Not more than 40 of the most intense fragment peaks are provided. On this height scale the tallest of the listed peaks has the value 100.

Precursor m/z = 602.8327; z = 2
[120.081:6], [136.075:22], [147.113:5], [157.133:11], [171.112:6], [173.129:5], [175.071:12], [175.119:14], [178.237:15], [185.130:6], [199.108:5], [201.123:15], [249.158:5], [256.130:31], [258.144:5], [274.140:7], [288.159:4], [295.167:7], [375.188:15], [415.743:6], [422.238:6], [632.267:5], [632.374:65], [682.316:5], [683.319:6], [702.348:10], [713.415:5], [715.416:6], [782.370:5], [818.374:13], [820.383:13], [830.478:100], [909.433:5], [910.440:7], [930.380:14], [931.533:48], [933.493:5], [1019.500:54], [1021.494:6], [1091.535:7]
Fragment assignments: 147.113 is y1 +K | 422.238 is y3 +FQ | 632.374 is y5 +PL | 830.478 is y7 +PT | 415.743 is y7++ | 931.533 is y8 +T | 175.071 is b2 +SS | 274.140 is b3 +V | 375.188 is b4 +T | 258.144 is y2-NH3 | 715.416 is y6-H2O | 256.130 is b3-H2O | 171.112 is int TP-CO | 173.129 is int VT-CO | 199.108 is int TP | 201.123 is int VT | 120.081 is F immonium
Hits:
1) SSVTPTPLFQK - near certain
Mods: none
Error: +0.8 ppm
Backbone bonds with an ion: 6 of 10
Protein: Nuclear pore complex protein Nup153 (LOC113506133, A0A7E5WVF1)
Species: Trichoplusia ni
Residues the ladder does not order: P5-T6, P7-L8, F9-Q10

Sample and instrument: Species in the dataset: Spodoptera frugiperda and Trichoplusia ni. Sample conditions: strain: High Five; material: cells; extract: tryptic peptides, high pH reversed-phase prefractionated; method: MaxQuant Andromeda peak list, HCD FTMS. Digestion: trypsin. Fragments with a clear isotope pattern were recalculated as singly charged ions.